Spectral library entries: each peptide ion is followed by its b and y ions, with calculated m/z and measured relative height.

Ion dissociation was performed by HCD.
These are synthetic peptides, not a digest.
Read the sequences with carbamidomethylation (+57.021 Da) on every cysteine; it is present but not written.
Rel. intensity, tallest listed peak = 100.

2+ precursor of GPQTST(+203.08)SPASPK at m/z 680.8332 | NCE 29
155.0815,75 b2; 244.1656,76 y2; 283.1401,49 b3; 384.1878,53 b4; 499.2875,100 y5;
586.3195,20 y6; 890.4465,64 y7; 977.4786,85 y8; 1078.5262,88 y9; 1206.5848,19 y10

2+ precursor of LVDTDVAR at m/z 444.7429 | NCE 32
175.1190,7 y1; 213.1598,11 b2; 246.1561,2 y2; 328.1867,2 b3; 345.2245,18 y3;
460.2514,5 y4; 561.2991,25 y5; 676.3260,100 y6; 775.3945,19 y7

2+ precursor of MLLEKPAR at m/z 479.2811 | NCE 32
175.1190,9 y1; 236.1555,4 y4(2+); 245.1318,43 b2; 300.6768,4 y5(2+); 343.2088,37 y3;
357.2189,36 y6(2+); 358.2159,8 b3; 413.7609,25 y7(2+); 471.3038,50 y4; 487.2585,1 b4;
600.3464,66 y5; 713.4304,100 y6; 826.5145,18 y7

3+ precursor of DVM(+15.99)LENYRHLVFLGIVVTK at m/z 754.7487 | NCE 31
147.1128,52 y1; 215.1026,61 b2; 248.1605,88 y2; 347.2289,36 y3; 362.1380,85 b3;
446.2973,24 y4; 475.2221,12 b4; 587.7691,94 b9(2+); 604.2647,9 b5; 616.4028,55 y6;
644.3112,82 b10(2+); 693.8453,79 b11(2+); 729.4869,30 y7; 767.3796,42 b12(2+); 772.9692,21 y13(2+);
823.9216,24 b13(2+); 829.9907,45 y14(2+); 852.4323,100 b14(2+); 876.5553,85 y8; 894.5120,76 y15(2+);
908.9744,39 b15(2+); 951.0540,82 y16(2+); 958.5085,30 b16(2+); 975.6237,58 y9; 1024.5717,58 y17(2+);
1037.4720,18 b8; 1088.7078,9 y10; 1174.5310,27 b9

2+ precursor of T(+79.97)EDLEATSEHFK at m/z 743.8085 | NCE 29
147.1128,7 y1; 294.1812,16 y2; 311.0639,1 b2; 426.0908,7 b3; 431.2401,18 y3;
474.7247,2 y8(2+); 531.2667,16 y9(2+); 560.2827,7 y4; 588.7802,13 y10(2+); 647.3148,27 y5;
653.3015,8 y11(2+); 748.3624,51 y6; 819.3995,100 y7; 948.4421,85 y8; 1061.5262,74 y9;
1176.5531,31 y10; 1305.5957,13 y11

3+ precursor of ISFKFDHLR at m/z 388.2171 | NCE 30
175.1190,4 y1; 201.1234,10 b2; 213.1346,2 y3(2+); 288.2030,6 y2; 344.1823,6 y5(2+);
408.2298,64 y6(2+); 425.2619,14 y3; 481.7640,51 y7(2+); 525.2800,100 y8(2+); 540.2889,16 y4;
687.3573,23 y5; 815.4523,83 y6; 962.5207,3 y7

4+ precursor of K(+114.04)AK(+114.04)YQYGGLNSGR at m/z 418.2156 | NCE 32
160.0899,4 y3(2+); 175.1190,21 y1; 217.1113,4 y4(2+); 232.1404,31 y2; 278.6637,3 b3(2+);
314.1823,16 b2; 319.1725,83 y3; 360.1954,4 b4(2+); 424.2247,2 b5(2+); 433.2154,100 y4;
505.7563,3 b6(2+); 534.2671,8 b7(2+); 546.2994,7 y5; 556.3202,16 b3; 603.3209,13 y6;
660.3423,24 y7; 719.3835,7 b4; 823.4057,7 y8; 847.4421,6 b5; 1124.5483,3 b8

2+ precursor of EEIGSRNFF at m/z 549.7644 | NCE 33
166.0863,17 y1; 259.0925,28 b2; 313.1547,3 y2; 420.7218,3 y7(2+); 583.2987,5 y4;
670.3307,15 y5; 672.3311,2 b6; 727.3522,100 y6; 786.3741,4 b7; 840.4363,44 y7;
933.4424,2 b8; 969.4789,3 y8

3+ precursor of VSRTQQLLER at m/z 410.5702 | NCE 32
175.1190,24 y1; 187.1077,2 b2; 209.1264,1 y3(2+); 286.6612,4 b5(2+); 304.1616,13 y2;
343.2088,3 b3; 350.6905,2 b6(2+); 417.2456,42 y3; 444.2565,2 b4; 522.3015,8 y8(2+);
528.2958,1 b9(2+); 530.3297,26 y4; 565.8174,100 y9(2+); 572.3151,15 b5; 658.3882,9 y5;
700.3737,15 b6; 786.4468,2 y6; 887.4945,5 y7

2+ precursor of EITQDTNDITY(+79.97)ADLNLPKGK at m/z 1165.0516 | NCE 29
147.1128,2 y1; 204.1343,9 y2; 243.1339,6 b2; 332.2292,7 y3; 344.1816,4 b3;
429.2820,100 y4; 542.3661,25 y5; 587.2672,10 b5; 656.4090,25 y6; 688.3148,8 b6;
769.4930,26 y7; 802.3577,5 b7; 871.9217,9 y15(2+); 884.5200,21 y8; 917.3847,14 b8;
929.4351,9 y16(2+); 955.5571,29 y9; 993.4644,4 y17(2+); 1030.4688,8 b9; 1043.9883,35 y18(2+);
1100.5303,3 y19(2+); 1131.5165,3 b10; 1198.5868,20 y10; 1299.6344,41 y11; 1412.7185,18 y12;
1445.5833,4 b12; 1527.7455,13 y13; 1641.7883,8 y14; 1742.8361,4 y15

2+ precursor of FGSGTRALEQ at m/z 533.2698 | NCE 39
147.0764,99 y1; 205.0972,79 b2; 276.1190,8 y2; 292.1292,6 b3; 339.1719,2 b7(2+);
389.2031,2 y3; 431.2249,2 y8(2+); 450.1983,1 b5; 460.2402,3 y4; 606.2994,17 b6;
616.3413,9 y5; 677.3365,15 b7; 717.3890,10 y6; 774.4105,33 y7; 790.4206,23 b8;
861.4424,68 y8; 918.4639,100 y9; 919.4632,53 b9

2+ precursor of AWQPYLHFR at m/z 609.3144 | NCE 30
175.1190,2 y1; 258.1237,29 b2; 322.1874,4 y2; 386.1823,6 b3; 416.7269,7 y6(2+);
459.2463,7 y3; 480.7561,1 y7(2+); 572.3303,4 y4; 735.3937,5 y5; 832.4464,100 y6;
960.5050,17 y7

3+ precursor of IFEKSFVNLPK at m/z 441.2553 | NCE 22
244.1656,8 y2; 261.1598,5 b2; 357.2496,2 y3; 466.7818,8 y8(2+); 471.2926,7 y4;
531.3031,29 y9(2+); 570.3610,3 y5; 604.8373,100 y10(2+); 605.3293,65 b5; 717.4294,2 y6;
752.3978,2 b6; 804.4614,9 y7; 932.5564,2 y8; 965.5091,3 b8